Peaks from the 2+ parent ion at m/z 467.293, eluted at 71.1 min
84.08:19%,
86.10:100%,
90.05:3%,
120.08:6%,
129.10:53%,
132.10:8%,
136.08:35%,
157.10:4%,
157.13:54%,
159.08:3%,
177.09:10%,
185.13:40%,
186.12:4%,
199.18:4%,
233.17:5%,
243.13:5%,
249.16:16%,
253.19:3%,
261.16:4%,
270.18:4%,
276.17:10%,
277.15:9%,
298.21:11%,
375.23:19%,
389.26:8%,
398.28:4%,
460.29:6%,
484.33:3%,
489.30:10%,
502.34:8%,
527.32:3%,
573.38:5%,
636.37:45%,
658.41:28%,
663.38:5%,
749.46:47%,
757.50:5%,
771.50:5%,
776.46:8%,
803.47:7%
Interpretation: ALIFKIASA
Confidence: secure
Modified residues: none | Formula: C45H76N10O11 | Monoisotopic mass: 932.5695 Da | Bond coverage: 6 of 8 | Protein: Mitogen-activated protein kinase kinase kinase 1 (MAP3K1, Q13233) | Residues: 1459-1467 | Protein's organism: Homo sapiens
Annotation:
m/z 84.08: imm K-NH3
m/z 86.10: imm L/I
m/z 90.05: y1
m/z 120.08: imm F
m/z 157.13: a2
m/z 159.08: y2-H2O
m/z 177.09: y2
m/z 185.13: b2
m/z 233.17: internal IF-CO
m/z 261.16: internal IF
m/z 276.17: internal FK
m/z 298.21: b3
m/z 375.23: y7++
m/z 389.26: internal IFK
m/z 460.29: internal FKIA
m/z 489.30: y5
m/z 502.34: internal LIFK
m/z 573.38: b5
m/z 636.37: y6
m/z 749.46: y7
m/z 757.50: b7

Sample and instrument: The sample derives from Homo sapiens. Sample conditions: run type: fraction series; strain: SK-N-MC expressing HLA-A*02:01; material: cells; health: Ewing sarcoma; treatment: interferon gamma; dose: 100 IU/mL; time: 24 h; extract: HLA class I peptides (bb7.2 immunoprecipitation); fraction: 5. Measurement was carried out with no protease digestion. Run on Orbitrap Fusion, fragmented with HCD.